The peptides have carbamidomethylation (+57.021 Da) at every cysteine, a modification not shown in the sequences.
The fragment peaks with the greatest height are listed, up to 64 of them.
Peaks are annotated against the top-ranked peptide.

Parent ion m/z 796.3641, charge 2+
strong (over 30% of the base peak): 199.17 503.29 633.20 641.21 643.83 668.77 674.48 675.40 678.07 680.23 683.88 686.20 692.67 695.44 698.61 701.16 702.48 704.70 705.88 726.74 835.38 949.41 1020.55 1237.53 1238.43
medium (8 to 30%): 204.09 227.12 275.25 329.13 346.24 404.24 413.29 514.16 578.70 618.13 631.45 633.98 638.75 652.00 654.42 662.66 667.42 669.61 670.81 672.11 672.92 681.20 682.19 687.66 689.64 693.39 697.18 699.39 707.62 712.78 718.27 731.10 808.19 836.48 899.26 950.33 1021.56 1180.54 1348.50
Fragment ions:
  204.09 y2 +GK
  275.25 y3 +A
  404.24 y4 +E
  503.29 y5 +V
  675.40 y7 +GD
  835.38 y8 +C
  949.41 y9 +N
  1020.55 y10 +A
  1180.54 y11 +C
  1237.53 y12 +G
  227.12 b2 +IL
  199.17 a2
  836.48 y8 13C
  950.33 y9 13C
  1021.56 y10 13C
  1238.43 y12 13C
Possible identities:
  ILQGCANCGDVEAGK, 99%
Mass error: +0.4 ppm; Cleavages seen: 11 of 14; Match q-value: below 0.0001; Observed mass: 1590.714 Da; Order not fixed by the main ion series: G9-D10, G14-K15

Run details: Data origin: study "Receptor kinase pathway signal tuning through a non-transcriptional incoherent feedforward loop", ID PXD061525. Origin (species): Arabidopsis thaliana. The study asks how CLE45 peptide signalling through the receptor kinase BAM3 regulates its downstream effector MAKR5 in Arabidopsis vascular development. MAKR5-GFP was immunoprecipitated from wild-type or bam3-2 backgrounds after mock or CLE45 treatment in three experiments (roots, seedlings, VISUAL-assay cotyledons). Interactors and MAKR5 phosphorylation were analysed by LC-MS/MS. Sample conditions: treatment: CLE45 peptide; material: roots; dose: 20 nM; time: 3 h treatment; extract: anti-GFP immunoprecipitate, gel lane 15-250 kDa. The protein sample was treated with trypsin for digestion. For these measurements the instrument was Orbitrap Fusion. Expect fragment mass errors of up to 0.5 m/z.